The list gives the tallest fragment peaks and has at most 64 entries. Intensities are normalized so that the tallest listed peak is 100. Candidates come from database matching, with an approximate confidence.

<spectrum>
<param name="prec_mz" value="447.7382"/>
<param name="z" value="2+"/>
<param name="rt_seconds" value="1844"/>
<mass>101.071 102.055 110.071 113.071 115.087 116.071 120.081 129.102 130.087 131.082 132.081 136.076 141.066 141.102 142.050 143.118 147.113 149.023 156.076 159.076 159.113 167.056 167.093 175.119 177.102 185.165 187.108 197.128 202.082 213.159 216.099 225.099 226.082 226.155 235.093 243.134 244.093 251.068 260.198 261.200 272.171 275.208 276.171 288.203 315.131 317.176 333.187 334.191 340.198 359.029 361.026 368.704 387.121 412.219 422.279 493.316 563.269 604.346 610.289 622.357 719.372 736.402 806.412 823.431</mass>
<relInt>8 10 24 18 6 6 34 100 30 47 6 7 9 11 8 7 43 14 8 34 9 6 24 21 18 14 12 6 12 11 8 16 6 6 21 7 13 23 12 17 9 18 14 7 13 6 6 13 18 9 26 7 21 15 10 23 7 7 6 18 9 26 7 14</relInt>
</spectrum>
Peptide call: ASNEAFKK (confidence 99%)
PTMs: none
Elemental formula: C39H63N11O13
Calculated monoisotopic mass: 893.4607 Da
Mass error: +1.3 ppm
Explained intensity: 47%
Backbone bonds with an ion: 7 of 7
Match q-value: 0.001
Protein: B-cell receptor-associated protein 31 (BCAP31, P51572)
Location: 131-138
Neutral mass: 893.462 Da
Cleavage: one end was not made by the enzyme
Residues the ladder does not order: none
Annotated peaks: imm. E at 102.055, imm. F at 120.081, y1-H2O at 129.102, y1-NH3 at 130.087, a2 at 131.082, b2-H2O at 141.066, y1 at 147.113, b2 at 159.076, y2 at 275.208, internal NEA at 315.131, y6^2+ at 368.704, y7^2+ at 412.219, y3 at 422.279, y4 at 493.316, y5-H2O at 604.346, y5 at 622.357, y6-NH3 at 719.372, y6 at 736.402, y7-NH3 at 806.412, y7 at 823.431

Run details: Material from Homo sapiens was analysed. Tape-stripped stratum corneum; RapiGest extraction with sonication and heating, TCEP reduction, iodoacetamide alkylation, trypsin digestion, Oasis HLB desalting; label-free LC-MS/MS on Q Exactive. Conditions of this sample: material: skin stratum corneum (tape strip); clinical group: actinic keratosis lesion. Proteins were digested with trypsin. Mass spectrometer Q Exactive, fragmentation HCD.